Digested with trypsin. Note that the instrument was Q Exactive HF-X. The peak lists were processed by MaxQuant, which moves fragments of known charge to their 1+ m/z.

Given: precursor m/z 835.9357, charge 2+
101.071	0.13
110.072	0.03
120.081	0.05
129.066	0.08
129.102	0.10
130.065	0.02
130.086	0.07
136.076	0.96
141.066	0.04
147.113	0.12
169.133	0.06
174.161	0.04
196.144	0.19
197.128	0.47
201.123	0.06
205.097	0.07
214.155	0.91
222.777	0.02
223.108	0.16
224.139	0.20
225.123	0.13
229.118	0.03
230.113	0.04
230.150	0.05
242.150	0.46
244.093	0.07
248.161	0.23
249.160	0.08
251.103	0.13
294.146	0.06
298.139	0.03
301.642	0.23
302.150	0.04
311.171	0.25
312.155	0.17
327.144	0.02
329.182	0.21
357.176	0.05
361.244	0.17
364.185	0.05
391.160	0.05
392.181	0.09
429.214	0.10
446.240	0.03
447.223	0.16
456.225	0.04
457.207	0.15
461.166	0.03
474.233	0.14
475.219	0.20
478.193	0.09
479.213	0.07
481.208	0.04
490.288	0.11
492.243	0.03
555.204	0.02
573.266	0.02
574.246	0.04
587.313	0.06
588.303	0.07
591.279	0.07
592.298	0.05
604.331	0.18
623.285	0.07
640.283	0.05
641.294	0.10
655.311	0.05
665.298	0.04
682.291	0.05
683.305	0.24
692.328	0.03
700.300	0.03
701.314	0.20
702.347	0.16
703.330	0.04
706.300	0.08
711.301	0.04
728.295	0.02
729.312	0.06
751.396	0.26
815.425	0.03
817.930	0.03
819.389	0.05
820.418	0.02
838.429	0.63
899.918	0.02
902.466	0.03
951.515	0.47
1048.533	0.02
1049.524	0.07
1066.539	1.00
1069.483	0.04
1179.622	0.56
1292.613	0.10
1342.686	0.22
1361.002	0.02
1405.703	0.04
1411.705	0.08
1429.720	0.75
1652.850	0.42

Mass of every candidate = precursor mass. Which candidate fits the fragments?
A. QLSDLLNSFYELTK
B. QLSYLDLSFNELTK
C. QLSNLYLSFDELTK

Answer: B (QLSYLDLSFNELTK). Number of matched b and y ions: 8 for A, 15 for B and 9 for C.

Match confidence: confident, 99%
Interpreted peaks: 147.113 [y1] | 248.161 [y2] | 361.244 [y3] | 490.288 [y4] | 604.331 [y5] | 751.396 [y6] | 838.429 [y7] | 951.515 [y8] | 1066.539 [y9] | 1179.622 [y10] | 1342.686 [y11] | 1429.720 [y12] | 242.150 [b2] | 329.182 [b3] | 492.243 [b4] | 129.102 [y1-H2O] | 130.086 [y1-NH3] | 230.150 [y2-H2O] | 820.418 [y7-H2O] | 1048.533 [y9-H2O] | 1411.705 [y12-H2O] | 224.139 [b2-H2O] | 225.123 [b2-NH3] | 311.171 [b3-H2O] | 312.155 [b3-NH3] | 474.233 [b4-H2O] | 475.219 [b4-NH3] | 587.313 [b5-H2O] | 588.303 [b5-NH3] | 702.347 [b6-H2O] | 703.330 [b6-NH3] | 815.425 [b7-H2O] | 902.466 [b8-H2O] | 1049.524 [b9-H2O] | 1292.613 [b11-H2O] | 1405.703 [b12-H2O] | 101.071 [a1] | 214.155 [a2] | 201.123 [LS internal] | 223.108 [SY-CO internal] | 229.118 [LD internal] | 244.093 [NE internal] | 251.103 [SY internal] | 357.176 [NEL internal] | 364.185 [LSY internal] | 391.160 [FNE internal] | 392.181 [YLD internal] | 478.193 [SFNE internal] | 479.213 [SYLD internal] | 120.081 [imm. F] | 136.076 [imm. Y]